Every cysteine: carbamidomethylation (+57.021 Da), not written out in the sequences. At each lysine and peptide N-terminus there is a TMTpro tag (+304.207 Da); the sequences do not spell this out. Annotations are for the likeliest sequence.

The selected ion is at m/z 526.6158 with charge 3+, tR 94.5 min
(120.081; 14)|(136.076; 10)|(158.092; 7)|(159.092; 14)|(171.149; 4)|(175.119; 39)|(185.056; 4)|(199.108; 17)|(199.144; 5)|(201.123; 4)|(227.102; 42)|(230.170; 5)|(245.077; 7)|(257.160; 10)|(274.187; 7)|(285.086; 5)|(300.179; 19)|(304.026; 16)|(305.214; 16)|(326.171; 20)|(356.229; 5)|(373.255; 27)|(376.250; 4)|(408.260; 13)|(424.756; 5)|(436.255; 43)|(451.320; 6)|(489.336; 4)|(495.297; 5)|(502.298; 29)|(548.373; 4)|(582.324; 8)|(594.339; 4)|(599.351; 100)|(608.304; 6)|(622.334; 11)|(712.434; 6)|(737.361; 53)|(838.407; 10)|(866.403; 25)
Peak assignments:
mz,ion
158.092,y1-NH3
159.092,imm W
171.149,int. VV-CO
175.119,y1
199.108,int. PE-CO
199.144,int. VV
227.102,int. PE
245.077,int. DE
257.160,y2-NH3
274.187,y2
300.179,y5 2+
305.214,intact tag
326.171,int. PEV
356.229,y3-NH3
373.255,y3
408.260,a1
436.255,b1
502.298,y4
582.324,y5-NH3
594.339,a2
599.351,y5
622.334,b2
712.434,y6
737.361,b3
838.407,a4
866.403,b4
Proposed sequence: MWDELPEVVR (confident)
Elemental formula: C65[13C]7H113N15[15N]2O20S | Monoisotopic mass: 1576.8244 Da | Error: +0.7 ppm | Intensity explained: 86% | Precursor neutral mass: 1576.826 Da | Order not fixed by the main ion series: none

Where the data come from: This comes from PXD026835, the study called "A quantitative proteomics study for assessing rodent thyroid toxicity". Sample source (organism): Rattus norvegicus. Sample details: strain: Wistar (RjHan:WI), male; material: liver; fraction: 2. For digestion, trypsin was used. MS2 spectra: HCD, acquired on Q Exactive HF.